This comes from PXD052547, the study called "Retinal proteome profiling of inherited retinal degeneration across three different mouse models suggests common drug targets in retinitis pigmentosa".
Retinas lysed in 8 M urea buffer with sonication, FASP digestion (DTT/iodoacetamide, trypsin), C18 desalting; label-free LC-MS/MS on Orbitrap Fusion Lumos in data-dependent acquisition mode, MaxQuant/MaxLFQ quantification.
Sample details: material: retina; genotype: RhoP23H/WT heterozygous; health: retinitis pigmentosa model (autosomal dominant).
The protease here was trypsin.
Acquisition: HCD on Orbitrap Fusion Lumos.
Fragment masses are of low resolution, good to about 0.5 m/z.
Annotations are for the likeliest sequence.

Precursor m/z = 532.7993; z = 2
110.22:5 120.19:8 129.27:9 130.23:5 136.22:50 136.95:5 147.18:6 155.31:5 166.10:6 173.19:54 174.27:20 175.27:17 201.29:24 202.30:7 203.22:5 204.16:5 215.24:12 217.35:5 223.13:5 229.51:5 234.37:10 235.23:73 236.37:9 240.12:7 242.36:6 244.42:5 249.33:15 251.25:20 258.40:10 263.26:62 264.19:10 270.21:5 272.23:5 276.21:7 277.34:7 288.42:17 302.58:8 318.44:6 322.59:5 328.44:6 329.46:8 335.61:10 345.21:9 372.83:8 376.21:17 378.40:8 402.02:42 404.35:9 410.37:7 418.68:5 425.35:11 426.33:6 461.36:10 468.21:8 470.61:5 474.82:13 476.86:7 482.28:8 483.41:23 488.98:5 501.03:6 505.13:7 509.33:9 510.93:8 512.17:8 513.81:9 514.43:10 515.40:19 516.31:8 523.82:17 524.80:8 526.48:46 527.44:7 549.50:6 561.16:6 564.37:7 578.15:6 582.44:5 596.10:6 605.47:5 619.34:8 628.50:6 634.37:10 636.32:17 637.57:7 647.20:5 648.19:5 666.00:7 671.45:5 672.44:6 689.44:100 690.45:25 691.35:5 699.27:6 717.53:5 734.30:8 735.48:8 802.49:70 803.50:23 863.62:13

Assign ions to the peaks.
mz,ion
110.22,H immonium
136.22,Y immonium
235.23,a2
263.26,b2
288.42,y2
345.21,y5 2+
376.21,b3
402.02,y6 2+
425.35,y3
483.41,y7 2+
509.33,y4-NH3
523.82,precursor-H2O 2+
526.48,y4
527.44,y4 isotope
671.45,y5-H2O
672.44,y5-NH3
689.44,y5
690.45,y5 isotope
802.49,y6
803.50,y6 isotope

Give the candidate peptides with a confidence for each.
VYLYTHLR (confidence 99%)

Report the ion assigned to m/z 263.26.
For m/z 263.26, the assignment is b2: the first 2 residues (VY), charge 1+.

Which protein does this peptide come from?
Uncharacterized protein KIAA0513 (Kiaa0513, Q8R0A7), residues 285 to 292 (other genes whose proteins hold it: 1).